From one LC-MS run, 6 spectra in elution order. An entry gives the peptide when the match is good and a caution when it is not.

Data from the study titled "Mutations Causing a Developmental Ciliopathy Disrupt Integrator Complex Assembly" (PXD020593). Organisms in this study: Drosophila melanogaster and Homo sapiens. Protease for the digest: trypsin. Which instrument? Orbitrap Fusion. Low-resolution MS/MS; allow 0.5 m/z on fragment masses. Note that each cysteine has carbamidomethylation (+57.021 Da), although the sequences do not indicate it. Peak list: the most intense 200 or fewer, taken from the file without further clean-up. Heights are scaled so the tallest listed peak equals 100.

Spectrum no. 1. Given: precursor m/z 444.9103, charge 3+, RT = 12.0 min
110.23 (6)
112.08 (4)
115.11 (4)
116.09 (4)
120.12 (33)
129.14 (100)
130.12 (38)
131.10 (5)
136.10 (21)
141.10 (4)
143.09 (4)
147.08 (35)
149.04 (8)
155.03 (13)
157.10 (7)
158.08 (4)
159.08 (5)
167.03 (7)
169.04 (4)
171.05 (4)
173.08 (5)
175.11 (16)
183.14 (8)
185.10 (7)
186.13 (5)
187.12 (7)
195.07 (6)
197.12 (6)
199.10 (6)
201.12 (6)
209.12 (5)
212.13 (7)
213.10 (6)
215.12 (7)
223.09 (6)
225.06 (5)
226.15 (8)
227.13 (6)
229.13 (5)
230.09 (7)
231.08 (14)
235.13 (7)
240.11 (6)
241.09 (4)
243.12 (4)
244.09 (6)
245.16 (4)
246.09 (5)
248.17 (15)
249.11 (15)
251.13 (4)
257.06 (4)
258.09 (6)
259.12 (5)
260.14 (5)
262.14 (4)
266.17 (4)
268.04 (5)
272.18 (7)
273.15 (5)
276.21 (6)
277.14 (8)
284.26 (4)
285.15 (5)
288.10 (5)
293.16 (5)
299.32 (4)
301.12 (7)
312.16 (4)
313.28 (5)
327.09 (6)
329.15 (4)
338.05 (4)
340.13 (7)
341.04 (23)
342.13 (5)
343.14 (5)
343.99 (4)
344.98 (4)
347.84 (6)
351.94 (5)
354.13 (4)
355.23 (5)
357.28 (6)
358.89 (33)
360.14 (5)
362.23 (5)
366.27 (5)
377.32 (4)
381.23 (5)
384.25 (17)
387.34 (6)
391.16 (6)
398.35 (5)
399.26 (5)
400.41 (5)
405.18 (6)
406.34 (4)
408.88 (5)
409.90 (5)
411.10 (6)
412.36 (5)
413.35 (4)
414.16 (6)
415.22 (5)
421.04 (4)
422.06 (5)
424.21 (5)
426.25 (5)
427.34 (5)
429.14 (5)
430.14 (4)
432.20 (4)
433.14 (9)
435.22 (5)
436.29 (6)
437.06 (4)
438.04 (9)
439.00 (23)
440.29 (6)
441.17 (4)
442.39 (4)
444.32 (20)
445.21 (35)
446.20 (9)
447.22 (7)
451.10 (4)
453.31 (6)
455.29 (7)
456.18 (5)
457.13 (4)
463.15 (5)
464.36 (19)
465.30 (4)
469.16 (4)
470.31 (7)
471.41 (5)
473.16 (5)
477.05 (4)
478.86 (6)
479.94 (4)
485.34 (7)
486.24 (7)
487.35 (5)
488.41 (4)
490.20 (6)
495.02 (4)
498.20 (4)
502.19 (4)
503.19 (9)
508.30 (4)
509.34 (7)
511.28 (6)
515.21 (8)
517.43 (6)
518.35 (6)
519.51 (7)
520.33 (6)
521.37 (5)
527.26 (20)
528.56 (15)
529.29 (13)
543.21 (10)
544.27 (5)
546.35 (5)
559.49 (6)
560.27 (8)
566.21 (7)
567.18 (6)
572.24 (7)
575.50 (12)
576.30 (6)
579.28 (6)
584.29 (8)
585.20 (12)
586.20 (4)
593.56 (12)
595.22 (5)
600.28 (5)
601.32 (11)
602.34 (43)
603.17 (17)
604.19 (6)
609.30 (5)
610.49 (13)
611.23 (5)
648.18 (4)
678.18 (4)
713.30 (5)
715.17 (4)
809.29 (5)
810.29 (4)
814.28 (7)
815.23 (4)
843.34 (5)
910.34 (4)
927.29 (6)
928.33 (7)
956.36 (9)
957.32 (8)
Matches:
- LKNISPQEFEK, 0.50
- EGLFQRSSRPR, 0.05
Fragment assignments for the leading candidate: 129.14 -> y1-H2O; 147.08 -> y1; 120.12 -> imm F; 439.00 -> precursor-H2O+++; 341.04 -> y5++; 529.29 -> b9++; 610.49 -> y10++; 601.32 -> y10-H2O++; 433.14 -> y7++

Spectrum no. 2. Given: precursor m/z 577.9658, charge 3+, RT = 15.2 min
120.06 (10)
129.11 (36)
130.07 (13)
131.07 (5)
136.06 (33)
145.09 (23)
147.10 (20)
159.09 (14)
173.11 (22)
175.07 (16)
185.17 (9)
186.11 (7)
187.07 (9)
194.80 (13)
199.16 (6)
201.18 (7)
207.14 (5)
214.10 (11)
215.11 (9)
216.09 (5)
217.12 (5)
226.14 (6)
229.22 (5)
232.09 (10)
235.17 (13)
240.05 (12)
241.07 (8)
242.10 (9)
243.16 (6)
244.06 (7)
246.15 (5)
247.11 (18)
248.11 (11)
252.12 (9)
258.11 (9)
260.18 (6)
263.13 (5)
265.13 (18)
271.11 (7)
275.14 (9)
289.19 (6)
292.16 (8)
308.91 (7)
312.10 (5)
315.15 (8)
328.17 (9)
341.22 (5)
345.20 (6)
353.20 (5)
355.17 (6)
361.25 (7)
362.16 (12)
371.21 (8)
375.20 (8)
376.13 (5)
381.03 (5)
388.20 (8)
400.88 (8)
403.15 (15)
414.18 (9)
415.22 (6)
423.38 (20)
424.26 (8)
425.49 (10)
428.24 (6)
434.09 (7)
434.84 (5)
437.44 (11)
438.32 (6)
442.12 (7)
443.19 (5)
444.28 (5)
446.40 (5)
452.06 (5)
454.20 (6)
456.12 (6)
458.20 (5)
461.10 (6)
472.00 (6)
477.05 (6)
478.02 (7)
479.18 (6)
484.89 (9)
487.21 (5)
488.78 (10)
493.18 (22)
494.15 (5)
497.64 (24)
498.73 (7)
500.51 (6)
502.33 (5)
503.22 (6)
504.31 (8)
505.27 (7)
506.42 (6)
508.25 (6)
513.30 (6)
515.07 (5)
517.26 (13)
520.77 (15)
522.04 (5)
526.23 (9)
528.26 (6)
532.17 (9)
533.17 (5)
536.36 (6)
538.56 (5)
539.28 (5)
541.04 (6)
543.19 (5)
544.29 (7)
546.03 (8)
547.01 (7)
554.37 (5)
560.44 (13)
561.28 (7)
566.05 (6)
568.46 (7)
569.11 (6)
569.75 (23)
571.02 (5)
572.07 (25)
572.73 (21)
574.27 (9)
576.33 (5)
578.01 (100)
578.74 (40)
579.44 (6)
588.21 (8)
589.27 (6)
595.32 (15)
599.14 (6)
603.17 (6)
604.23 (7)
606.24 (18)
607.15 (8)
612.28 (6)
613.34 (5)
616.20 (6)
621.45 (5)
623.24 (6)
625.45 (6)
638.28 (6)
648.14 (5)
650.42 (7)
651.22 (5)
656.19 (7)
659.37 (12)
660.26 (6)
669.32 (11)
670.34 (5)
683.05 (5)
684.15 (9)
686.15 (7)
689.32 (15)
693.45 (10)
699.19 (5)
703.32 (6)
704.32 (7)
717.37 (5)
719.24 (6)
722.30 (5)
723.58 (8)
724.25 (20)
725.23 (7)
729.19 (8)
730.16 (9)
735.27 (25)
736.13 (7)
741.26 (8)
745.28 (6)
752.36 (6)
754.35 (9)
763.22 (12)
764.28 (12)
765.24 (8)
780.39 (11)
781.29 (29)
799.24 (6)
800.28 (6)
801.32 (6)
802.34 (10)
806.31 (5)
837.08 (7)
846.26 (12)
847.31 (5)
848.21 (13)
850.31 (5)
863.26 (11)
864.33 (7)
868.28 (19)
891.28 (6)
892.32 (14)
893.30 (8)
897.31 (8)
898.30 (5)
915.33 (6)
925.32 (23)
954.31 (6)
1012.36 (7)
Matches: not identified

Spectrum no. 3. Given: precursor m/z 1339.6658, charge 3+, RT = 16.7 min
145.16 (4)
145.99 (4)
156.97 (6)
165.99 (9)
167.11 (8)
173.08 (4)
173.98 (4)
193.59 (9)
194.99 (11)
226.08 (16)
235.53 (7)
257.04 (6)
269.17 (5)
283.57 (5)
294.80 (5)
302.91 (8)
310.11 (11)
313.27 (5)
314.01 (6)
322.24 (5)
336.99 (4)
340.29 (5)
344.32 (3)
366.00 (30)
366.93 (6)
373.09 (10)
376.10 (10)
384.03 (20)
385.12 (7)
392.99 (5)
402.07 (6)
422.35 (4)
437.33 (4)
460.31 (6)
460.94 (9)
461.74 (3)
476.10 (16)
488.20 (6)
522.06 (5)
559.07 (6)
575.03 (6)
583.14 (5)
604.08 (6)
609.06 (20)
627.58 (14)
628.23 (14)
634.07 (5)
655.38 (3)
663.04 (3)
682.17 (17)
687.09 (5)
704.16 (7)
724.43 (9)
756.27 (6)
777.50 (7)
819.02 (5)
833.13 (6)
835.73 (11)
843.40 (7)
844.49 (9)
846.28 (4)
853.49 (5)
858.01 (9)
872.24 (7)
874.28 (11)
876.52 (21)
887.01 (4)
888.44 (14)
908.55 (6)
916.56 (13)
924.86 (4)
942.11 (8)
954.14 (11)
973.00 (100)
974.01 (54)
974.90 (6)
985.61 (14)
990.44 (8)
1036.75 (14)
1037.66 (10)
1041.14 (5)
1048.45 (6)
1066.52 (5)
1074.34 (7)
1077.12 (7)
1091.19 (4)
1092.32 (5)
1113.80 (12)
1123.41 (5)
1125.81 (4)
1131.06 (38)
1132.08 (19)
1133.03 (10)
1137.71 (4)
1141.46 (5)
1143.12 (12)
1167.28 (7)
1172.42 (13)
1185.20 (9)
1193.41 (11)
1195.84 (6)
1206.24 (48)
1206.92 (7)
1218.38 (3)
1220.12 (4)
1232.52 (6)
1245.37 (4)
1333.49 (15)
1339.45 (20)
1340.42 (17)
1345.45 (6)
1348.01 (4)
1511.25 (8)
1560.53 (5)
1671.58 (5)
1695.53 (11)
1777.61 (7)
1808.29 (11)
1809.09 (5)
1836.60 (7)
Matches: unknown

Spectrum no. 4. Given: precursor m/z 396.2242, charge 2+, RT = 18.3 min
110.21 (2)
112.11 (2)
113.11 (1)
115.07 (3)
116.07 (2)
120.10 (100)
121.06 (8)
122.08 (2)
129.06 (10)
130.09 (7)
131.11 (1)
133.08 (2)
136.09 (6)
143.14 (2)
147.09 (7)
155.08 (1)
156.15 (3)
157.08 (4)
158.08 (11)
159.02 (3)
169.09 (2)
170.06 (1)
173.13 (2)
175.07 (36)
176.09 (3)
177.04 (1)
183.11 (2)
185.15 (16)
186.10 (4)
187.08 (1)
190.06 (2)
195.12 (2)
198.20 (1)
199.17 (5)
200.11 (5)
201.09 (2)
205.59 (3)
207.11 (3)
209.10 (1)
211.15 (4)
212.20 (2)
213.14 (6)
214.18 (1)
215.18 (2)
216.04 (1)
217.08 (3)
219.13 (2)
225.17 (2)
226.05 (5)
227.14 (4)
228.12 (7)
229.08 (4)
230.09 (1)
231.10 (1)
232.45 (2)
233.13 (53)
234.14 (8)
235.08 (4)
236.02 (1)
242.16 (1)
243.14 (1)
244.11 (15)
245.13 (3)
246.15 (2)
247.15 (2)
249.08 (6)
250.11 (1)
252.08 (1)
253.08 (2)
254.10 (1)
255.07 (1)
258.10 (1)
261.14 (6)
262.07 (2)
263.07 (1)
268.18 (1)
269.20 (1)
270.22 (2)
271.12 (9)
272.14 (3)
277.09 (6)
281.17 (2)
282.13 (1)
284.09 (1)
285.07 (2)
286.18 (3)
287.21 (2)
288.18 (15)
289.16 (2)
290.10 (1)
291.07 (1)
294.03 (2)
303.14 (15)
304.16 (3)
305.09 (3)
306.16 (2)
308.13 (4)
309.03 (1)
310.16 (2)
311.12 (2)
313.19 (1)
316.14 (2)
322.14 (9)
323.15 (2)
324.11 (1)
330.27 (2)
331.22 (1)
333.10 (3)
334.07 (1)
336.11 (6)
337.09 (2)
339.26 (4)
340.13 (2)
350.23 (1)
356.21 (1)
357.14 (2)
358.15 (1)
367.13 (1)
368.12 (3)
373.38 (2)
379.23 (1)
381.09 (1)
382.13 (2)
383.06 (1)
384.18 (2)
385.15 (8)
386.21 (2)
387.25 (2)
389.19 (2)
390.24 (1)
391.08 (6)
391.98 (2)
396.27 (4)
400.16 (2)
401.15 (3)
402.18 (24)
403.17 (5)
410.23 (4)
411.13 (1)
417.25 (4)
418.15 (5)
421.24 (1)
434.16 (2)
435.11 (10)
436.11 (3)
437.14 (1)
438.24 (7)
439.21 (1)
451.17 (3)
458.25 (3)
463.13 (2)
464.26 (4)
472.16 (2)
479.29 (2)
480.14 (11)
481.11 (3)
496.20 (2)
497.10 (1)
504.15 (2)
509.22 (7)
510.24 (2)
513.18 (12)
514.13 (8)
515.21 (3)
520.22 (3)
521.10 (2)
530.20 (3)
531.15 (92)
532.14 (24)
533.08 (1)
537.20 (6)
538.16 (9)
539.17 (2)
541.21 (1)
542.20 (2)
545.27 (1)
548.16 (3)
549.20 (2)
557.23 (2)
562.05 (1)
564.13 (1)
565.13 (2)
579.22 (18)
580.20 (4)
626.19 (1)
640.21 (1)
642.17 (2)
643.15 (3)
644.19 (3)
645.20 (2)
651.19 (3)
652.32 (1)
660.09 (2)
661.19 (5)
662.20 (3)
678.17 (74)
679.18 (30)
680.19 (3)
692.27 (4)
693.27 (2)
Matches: unidentified

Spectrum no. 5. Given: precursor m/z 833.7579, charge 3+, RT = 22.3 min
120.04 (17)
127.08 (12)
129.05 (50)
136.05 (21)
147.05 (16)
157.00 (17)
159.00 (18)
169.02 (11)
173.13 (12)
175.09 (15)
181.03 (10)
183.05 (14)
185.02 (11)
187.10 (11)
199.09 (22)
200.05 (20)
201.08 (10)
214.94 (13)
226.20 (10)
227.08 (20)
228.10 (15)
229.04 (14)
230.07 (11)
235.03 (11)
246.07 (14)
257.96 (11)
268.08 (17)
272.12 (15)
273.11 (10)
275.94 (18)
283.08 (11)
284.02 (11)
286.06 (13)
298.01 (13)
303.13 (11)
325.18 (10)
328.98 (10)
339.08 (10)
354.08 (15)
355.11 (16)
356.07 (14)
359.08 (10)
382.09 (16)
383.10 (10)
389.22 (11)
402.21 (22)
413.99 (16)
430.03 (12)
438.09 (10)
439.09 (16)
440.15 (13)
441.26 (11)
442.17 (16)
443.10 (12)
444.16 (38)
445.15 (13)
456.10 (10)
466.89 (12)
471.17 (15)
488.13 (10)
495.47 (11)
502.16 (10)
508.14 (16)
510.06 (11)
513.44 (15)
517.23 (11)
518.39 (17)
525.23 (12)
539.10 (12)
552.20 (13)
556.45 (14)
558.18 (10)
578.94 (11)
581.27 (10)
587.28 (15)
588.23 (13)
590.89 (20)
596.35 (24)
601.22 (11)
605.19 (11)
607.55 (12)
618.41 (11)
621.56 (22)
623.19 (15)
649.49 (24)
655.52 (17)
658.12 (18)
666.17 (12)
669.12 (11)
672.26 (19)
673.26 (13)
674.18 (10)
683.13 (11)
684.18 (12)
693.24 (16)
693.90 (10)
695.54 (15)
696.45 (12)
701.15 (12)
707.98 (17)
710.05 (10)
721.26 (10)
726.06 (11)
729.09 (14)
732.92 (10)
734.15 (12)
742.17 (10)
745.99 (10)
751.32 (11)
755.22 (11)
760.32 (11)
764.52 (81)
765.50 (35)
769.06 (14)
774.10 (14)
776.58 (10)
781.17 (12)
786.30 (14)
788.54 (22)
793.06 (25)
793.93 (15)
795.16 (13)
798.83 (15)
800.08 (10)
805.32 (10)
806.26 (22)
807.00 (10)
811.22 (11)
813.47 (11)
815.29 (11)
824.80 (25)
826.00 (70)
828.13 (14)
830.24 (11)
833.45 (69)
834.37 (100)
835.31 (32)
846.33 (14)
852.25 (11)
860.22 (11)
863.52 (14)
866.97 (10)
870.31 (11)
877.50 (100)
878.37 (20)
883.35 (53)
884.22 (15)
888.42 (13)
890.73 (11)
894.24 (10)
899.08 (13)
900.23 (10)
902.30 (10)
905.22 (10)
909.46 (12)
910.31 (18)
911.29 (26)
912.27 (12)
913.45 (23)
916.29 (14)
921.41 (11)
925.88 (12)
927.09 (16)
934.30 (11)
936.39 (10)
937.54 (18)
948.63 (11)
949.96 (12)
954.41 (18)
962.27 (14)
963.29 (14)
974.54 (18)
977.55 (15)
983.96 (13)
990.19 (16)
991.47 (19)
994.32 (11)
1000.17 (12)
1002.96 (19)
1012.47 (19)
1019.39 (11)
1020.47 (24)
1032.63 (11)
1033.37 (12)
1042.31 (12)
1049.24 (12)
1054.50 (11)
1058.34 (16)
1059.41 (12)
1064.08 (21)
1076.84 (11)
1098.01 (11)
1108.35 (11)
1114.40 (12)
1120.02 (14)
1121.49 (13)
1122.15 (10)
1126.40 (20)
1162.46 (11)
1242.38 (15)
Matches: unassigned

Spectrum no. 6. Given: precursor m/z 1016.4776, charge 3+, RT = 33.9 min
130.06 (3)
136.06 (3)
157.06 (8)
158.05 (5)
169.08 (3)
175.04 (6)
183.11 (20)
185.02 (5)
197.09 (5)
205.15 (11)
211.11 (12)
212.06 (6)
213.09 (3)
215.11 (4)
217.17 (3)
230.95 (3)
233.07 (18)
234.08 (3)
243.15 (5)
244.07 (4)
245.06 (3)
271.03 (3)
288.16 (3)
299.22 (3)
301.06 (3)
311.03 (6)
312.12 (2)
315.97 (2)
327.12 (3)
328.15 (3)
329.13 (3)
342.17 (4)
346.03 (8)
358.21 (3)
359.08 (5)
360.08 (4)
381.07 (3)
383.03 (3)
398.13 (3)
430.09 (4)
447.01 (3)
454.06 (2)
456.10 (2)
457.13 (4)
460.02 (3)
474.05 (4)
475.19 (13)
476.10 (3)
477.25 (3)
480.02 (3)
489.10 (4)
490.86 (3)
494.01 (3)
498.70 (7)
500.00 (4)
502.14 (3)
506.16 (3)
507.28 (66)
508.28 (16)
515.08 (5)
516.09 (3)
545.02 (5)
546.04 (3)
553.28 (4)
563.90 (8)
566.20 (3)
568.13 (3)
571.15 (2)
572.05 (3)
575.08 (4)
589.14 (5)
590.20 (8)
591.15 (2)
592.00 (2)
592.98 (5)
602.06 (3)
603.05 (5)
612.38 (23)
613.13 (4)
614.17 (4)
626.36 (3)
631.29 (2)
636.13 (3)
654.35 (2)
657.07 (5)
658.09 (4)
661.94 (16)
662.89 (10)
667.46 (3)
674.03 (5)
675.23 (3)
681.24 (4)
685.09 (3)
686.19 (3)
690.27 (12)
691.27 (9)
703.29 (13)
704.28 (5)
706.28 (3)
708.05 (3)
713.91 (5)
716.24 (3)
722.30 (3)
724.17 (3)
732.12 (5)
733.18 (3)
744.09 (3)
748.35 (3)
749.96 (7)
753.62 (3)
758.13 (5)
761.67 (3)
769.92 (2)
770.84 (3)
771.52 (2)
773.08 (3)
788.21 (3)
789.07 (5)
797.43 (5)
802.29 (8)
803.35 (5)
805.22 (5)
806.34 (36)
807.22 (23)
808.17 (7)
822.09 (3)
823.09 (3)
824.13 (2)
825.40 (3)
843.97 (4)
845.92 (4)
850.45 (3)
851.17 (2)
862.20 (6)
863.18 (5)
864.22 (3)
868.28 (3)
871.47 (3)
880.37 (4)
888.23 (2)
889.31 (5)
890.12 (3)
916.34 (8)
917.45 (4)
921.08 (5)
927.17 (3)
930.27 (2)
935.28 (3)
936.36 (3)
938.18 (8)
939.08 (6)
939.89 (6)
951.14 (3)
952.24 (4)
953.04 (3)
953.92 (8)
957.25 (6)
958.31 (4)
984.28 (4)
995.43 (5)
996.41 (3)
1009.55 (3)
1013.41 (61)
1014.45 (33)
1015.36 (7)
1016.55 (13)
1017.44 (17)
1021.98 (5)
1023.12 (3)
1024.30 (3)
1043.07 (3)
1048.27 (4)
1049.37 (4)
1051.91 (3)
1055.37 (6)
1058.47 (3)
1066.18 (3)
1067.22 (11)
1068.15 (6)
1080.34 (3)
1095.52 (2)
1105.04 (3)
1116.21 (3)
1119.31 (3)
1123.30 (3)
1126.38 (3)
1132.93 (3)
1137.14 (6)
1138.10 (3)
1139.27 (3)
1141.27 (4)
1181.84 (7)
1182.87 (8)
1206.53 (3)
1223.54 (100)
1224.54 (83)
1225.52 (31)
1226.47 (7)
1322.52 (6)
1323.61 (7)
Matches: unknown